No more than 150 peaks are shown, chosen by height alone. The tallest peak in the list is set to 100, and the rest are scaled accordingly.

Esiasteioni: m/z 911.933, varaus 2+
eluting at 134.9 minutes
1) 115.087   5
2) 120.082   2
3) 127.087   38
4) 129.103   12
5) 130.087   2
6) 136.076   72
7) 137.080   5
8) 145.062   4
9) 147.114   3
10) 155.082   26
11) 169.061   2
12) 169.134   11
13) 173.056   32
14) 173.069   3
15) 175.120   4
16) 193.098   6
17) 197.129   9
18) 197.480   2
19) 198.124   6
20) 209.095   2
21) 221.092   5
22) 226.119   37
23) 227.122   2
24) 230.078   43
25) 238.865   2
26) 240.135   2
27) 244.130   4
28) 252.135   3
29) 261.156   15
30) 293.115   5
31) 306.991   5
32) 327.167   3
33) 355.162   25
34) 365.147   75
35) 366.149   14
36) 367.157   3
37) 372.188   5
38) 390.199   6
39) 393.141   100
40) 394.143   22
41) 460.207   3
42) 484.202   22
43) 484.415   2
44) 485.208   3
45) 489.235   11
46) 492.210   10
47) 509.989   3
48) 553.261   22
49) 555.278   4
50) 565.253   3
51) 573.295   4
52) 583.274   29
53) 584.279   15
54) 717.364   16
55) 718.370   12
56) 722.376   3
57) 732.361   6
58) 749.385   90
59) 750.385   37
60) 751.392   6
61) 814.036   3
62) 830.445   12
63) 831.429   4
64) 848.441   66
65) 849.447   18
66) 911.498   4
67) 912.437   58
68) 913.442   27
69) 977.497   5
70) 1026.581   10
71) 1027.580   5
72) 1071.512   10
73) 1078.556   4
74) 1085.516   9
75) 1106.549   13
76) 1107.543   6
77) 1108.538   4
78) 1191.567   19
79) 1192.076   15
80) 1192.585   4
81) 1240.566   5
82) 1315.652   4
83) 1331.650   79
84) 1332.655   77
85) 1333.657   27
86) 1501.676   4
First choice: (+43.01)-EGYVPQEEVPVYENK
Conf.: confident
Mods: carbamylation on the N-terminus | Formula: C81H119N19O29 | Monoisotopic mass: 1821.8421 Da | Bonds covered: 11 of 14 | Source protein: Partner of Y14 and mago (PYM1, Q9BRP8) | Location: 34-48 | Protein's organism: Homo sapiens | Observed mass: 1821.851 Da | Residues the ladder does not order: P5-Q6, E8-V9, P10-V11
Peak annotations: y1-H2O (129.103), y1-NH3 (130.087), imm. Y (136.076), imm. Y isotope (137.080), a1 (145.062), y1 (147.114), int. VP-CO (169.134), b1 (173.056), int. GY-CO (193.098), int. VP (197.129), int. PQ-CO (198.124), int. GY (221.092), int. PQ (226.119), int. PQ isotope (227.122), b2 (230.078), y2-NH3 (244.130), y2 (261.156), int. YE (293.115), int. PQE (355.162), a3 (365.147), a3 isotope (366.149), y3-H2O (372.188), y3 (390.199), b3 (393.141), b3 isotope (394.143), int. PQEE (484.202), int. PQEE isotope (485.208), int. PVYE (489.235), b4 (492.210), y4 (553.261), int. PQEEV (583.274), int. PQEEV isotope (584.279), y6-NH3 (732.361), y6 (749.385), y6 isotope (750.385), y6 2nd isotope (751.392), y7-H2O (830.445), y7-NH3 (831.429), y8 (977.497), y9 (1106.549), y9 isotope (1107.543), y9 2nd isotope (1108.538), y11 (1331.650), y11 isotope (1332.655), y11 2nd isotope (1333.657)

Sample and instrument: Sample origin: Homo sapiens. Sample conditions: strain: HEK293T; material: cells; method: Q Exactive, data-dependent MS/MS. Protein digestion was performed with trypsin. Fragmentation = HCD.